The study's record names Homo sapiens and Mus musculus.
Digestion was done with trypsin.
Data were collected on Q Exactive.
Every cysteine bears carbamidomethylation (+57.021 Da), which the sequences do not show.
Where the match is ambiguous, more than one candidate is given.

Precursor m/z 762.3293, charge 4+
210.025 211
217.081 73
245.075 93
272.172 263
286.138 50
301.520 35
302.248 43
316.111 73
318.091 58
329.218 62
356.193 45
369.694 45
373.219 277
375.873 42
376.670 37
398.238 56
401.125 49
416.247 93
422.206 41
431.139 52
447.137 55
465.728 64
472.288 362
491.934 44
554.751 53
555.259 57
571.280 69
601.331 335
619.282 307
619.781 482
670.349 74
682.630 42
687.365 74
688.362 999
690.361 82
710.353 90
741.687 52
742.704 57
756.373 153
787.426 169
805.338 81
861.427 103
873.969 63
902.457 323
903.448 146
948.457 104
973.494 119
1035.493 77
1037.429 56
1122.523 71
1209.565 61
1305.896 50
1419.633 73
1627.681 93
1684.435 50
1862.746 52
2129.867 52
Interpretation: KVTSPSSSSSSSSSDSESDDEADVSEVTPR 0.99
Mods: none
Calculated monoisotopic mass: 3045.3018 Da
Mass error: -4.5 ppm
Share of listed intensity explained: 65%
Organism: Homo sapiens
Identified fragments: y6 (688.36); y4 (472.29); y5 (601.33); y8 (902.46); y3 (373.22); y2 (272.17); y7 (787.43); y9 (973.49); b10 (948.46); b9 (861.43); b17 (1627.68); int(DE) (245.08); b4 (416.25); b17-18^2+ (805.34); b11 (1035.49); b7-17 (670.35); b7 (687.37); int(SE) (217.08); int(DEA) (316.11); y13 (1419.63); b12 (1122.52); b10-18^2+ (465.73); b3 (329.22); b13 (1209.57); int(SDD) (318.09); b21^2+ (1037.43); b4-18 (398.24); int(ESDD) (447.14); int(DDEA) (431.14); int(TSP) (286.14); y3-17 (356.19)